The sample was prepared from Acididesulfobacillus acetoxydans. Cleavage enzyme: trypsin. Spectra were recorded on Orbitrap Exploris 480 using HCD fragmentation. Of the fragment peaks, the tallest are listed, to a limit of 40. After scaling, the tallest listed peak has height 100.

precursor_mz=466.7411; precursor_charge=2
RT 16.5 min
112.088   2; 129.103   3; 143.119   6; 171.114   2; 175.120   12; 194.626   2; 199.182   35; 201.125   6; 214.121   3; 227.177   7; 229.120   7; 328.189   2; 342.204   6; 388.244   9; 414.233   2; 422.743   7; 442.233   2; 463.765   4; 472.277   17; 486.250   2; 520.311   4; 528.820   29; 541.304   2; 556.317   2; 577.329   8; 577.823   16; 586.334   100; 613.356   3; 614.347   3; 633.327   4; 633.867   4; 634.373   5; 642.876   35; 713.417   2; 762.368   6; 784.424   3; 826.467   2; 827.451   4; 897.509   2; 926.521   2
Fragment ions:
175.120,y1
633.327,y5
762.368,y6
171.114,b2
143.119,a2
112.088,Imm-R-NH3
Best match: GLEDEITR 90%
PTMs: none; Chemical formula: C38H65N11O16; Monoisotopic mass: 931.4611 Da; Error: +7.0 ppm; Bonds covered: 3 of 7; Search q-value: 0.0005; From protein: Endonuclease MutS2 (mutS2, A0A8S0XAJ9); Precursor neutral mass: 931.468 Da; Residues the ladder does not order: G1-L2, D4-T7